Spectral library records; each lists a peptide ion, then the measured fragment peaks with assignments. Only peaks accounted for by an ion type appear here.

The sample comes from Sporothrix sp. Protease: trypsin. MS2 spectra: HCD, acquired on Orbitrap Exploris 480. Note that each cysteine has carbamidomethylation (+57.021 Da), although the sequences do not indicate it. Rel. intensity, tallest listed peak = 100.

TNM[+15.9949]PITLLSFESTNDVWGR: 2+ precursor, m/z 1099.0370
120.081: 10 [imm. F]
175.119: 20 [y1]
183.149: 17 [PI-CO internal]
211.144: 12 [PI internal]
215.139: 5 [IT internal]
216.098: 55 [b2]
232.141: 16 [y2]
245.095: 9 [M[+15.9949]P internal]
262.087: 8 [NM[+15.9949] internal]
294.181: 13 [PIT-H2O internal]
299.136: 12 [b3-CH4SO]
312.193: 14 [PIT internal]
346.106: 8 [b3-NH3]
358.179: 14 [M[+15.9949]PI internal]
363.133: 54 [b3]
418.219: 22 [y3]
517.290: 26 [y4]
573.264: 9 [b5]
632.311: 7 [y5]
656.300: 6 [b6-H2O]
674.317: 7 [b6]
746.355: 8 [y6]
769.392: 7 [b7-H2O]
787.399: 8 [b7]
847.407: 11 [y7]
934.437: 30 [y8]
1063.482: 27 [y9]
1067.040: 18 [prec-CH4SO++]
1210.550: 35 [y10]
1297.583: 100 [y11]
1410.668: 76 [y12]
1523.749: 37 [y13]
1607.782: 6 [y14-NH3]
1624.802: 55 [y14]
1834.942: 52 [y16]
P(correct): 99%